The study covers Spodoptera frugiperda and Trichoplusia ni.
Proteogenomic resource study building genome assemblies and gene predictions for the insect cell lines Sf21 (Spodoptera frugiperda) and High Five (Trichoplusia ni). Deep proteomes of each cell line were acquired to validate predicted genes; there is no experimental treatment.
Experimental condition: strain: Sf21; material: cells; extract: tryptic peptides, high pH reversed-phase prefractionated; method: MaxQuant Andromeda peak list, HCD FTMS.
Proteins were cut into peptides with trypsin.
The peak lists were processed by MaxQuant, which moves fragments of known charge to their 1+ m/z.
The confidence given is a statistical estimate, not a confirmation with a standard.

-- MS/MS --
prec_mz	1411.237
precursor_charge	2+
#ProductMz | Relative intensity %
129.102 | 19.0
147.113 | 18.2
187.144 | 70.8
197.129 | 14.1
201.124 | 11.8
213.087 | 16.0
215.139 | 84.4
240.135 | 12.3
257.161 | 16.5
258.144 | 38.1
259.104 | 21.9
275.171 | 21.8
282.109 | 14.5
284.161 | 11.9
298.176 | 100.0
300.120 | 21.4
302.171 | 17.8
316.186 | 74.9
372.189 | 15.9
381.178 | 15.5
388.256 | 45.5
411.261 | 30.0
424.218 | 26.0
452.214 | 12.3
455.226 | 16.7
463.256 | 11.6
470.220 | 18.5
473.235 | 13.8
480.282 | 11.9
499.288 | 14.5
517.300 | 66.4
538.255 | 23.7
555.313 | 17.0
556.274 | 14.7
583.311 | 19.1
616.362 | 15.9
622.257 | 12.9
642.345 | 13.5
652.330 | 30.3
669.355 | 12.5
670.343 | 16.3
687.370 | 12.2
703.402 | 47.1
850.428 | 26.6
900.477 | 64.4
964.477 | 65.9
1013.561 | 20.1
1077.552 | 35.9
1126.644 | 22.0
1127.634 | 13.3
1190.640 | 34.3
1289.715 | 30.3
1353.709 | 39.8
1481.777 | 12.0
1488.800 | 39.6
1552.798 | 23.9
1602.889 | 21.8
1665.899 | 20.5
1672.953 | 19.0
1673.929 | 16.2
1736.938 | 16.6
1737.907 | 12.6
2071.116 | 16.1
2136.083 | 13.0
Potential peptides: {"TITISGNPDSVALAQYLINM(+15.99)SVELQK": "99%"}
PTMs: oxidation on M20; Observed mass: 2820.459 Da
Explained peaks: 129.102 [y(1)-H2O+], 147.113 [y(1)+], 187.144 [a(2)+], 197.129 [b(2)-H2O+], 201.124 [int IS], 213.087 [int PD], 215.139 [b(2)+], 257.161 [y(2)-H2O+], 258.144 [y(2)-NH3+], 259.104 [int SGN], 275.171 [y(2)+], 282.109 [int PDS-H2O], 284.161 [int TIS-H2O], 298.176 [b(3)-H2O+], 300.120 [int PDS], 302.171 [int TIS], 316.186 [b(3)+], 372.189 [int ISGN], 388.256 [y(3)+], 411.261 [b(4)-H2O+], 499.288 [y(4)-H2O+], 517.300 [y(4)+], 555.313 [b(6)-H2O+], 583.311 [int PDSVAL], 616.362 [y(5)+], 669.355 [b(7)-H2O+], 670.343 [b(7)-NH3+], 687.370 [b(7)+], 703.402 [y(6)+], 850.428 [y(7)+], 900.477 [y(8)-CH4SO+], 964.477 [y(8)+], 1013.561 [y(9)-CH4SO+], 1077.552 [y(9)+], 1126.644 [y(10)-CH4SO+], 1190.640 [y(10)+], 1289.715 [y(11)-CH4SO+], 1353.709 [y(11)+], 1481.777 [y(12)+], 1488.800 [y(13)-CH4SO+], 1552.798 [y(13)+], 1665.899 [y(14)+], 1736.938 [y(15)+], 2071.116 [y(19)-CH4SO+]